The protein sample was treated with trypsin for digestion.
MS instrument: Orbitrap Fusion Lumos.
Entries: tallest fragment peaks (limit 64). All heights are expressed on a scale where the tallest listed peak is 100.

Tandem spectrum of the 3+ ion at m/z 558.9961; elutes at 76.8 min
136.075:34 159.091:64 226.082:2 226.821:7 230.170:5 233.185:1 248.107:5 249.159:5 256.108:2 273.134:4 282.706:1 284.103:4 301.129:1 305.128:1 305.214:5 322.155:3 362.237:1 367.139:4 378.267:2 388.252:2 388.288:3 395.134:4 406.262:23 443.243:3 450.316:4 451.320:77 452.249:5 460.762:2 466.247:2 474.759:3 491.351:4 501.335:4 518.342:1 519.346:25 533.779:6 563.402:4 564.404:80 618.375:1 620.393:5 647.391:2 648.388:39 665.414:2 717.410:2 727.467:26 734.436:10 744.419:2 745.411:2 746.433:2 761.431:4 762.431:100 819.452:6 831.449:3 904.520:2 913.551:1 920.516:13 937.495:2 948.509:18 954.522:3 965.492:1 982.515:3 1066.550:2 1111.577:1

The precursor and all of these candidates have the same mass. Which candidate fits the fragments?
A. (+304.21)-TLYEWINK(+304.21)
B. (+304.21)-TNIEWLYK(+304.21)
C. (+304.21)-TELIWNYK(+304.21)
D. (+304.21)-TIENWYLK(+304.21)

D - (+304.21)-TIENWYLK(+304.21). Series b and y, matched ions: 3 for A, 6 for B, 3 for C and 11 for D.

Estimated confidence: 99%
Peak assignments: 451.32 y1 | 564.40 y2 | 282.71 y2(2+) | 727.47 y3 | 913.55 y4 | 406.26 b1 | 519.35 b2 | 648.39 b3 | 762.43 b4 | 948.51 b5 | 1111.58 b6 | 501.34 b2-18 | 744.42 b4-18 | 745.41 b4-17 | 378.27 a1 | 491.35 a2 | 620.39 a3 | 734.44 a4 | 920.52 a5 | 273.13 int NW-28 | 301.13 int NW | 136.08 Y immonium | 159.09 W immonium | 305.21 whole tag